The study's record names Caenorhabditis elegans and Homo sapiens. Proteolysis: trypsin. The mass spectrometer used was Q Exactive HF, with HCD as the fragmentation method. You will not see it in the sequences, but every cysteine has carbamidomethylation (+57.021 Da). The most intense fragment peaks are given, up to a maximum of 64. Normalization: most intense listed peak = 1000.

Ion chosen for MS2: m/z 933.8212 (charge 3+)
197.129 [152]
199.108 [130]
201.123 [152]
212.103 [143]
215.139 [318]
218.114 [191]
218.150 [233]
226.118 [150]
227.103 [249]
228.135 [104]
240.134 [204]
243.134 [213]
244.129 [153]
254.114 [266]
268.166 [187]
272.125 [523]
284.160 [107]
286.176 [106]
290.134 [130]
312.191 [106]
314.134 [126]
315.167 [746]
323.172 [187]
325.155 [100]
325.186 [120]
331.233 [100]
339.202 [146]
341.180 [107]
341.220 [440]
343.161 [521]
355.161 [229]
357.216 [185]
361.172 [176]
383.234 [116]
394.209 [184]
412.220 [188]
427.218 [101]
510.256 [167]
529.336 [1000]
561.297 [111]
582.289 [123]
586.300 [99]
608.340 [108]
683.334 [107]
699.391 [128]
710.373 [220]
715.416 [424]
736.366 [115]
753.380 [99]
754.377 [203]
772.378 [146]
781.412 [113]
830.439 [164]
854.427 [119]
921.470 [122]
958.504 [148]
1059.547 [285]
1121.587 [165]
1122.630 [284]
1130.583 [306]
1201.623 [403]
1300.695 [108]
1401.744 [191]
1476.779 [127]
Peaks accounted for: 218.150 y2, 331.233 y3, 529.336 y5, 715.416 y6, 830.439 y7, 958.504 y8, 1059.547 y9, 1130.583 y10, 1201.623 y11, 1300.695 y12, 1401.744 y13, 290.134 b3, 361.172 b4, 772.378 b9, 201.123 y2-NH3, 272.125 b3-H2O, 343.161 b4-H2O, 582.289 b7-H2O, 683.334 b8-H2O, 754.377 b9-H2O, 197.129 int(PV), 199.108 int(PT), 215.139 int(TL), 226.118 int(AAT-H2O), 240.134 int(APA), 244.129 int(AAT), 268.166 int(APV), 286.176 int(TLA), 312.191 int(PTL), 315.167 int(AATA), 341.180 int(TAPA), 412.220 int(PAATA), 427.218 int(PVTE)
Best hit: TSTAPAATAPVTETVTVAATQDWPTLAK (confidence 0.99)
Modifications: none | Calculated mass: 2798.4338 Da | Precursor mass error: +2.8 ppm | Intensity explained: 61% | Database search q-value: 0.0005 | Taxon: Caenorhabditis elegans